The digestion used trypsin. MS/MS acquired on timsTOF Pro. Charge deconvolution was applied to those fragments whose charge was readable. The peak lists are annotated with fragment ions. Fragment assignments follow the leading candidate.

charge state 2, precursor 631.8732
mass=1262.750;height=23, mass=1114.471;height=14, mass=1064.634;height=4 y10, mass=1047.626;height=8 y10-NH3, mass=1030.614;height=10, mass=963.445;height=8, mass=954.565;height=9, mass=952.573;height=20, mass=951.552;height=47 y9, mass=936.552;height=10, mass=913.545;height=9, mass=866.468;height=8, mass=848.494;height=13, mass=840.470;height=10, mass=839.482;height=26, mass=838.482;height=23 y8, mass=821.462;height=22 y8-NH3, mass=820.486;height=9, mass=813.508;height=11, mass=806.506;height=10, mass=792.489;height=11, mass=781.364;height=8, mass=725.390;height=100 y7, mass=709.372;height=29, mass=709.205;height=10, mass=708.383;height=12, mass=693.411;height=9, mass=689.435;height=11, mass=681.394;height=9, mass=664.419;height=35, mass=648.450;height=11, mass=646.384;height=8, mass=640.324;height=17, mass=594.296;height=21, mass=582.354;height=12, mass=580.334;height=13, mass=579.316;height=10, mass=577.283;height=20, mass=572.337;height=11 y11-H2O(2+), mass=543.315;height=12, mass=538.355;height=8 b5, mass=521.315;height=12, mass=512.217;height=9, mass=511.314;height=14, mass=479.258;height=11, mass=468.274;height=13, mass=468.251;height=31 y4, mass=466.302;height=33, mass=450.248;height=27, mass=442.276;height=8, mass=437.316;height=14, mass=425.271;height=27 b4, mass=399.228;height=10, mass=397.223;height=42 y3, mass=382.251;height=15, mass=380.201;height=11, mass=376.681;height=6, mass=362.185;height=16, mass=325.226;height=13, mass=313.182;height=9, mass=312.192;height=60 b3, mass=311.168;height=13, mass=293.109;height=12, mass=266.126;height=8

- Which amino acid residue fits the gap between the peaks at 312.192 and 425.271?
  Spacing 113.079 -> leucine or isoleucine (L/I), residue mass 113.084.

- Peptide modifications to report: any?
  No.

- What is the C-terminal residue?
  Residue: leucine or isoleucine (L/I).

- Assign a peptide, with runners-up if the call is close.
  TPILLGSLAHQI
Chance of being right: 99%

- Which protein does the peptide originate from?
  3-hydroxyisobutyrate dehydrogenase, mitochondrial (Hibadh, Q99L13), residues 297 to 308.

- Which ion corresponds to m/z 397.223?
  For m/z 397.223, the assignment is y3: the last 3 residues (HQI), charge 1+.

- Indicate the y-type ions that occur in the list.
  y3, y4, y7, y8, y9 and y10.

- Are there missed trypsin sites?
  No.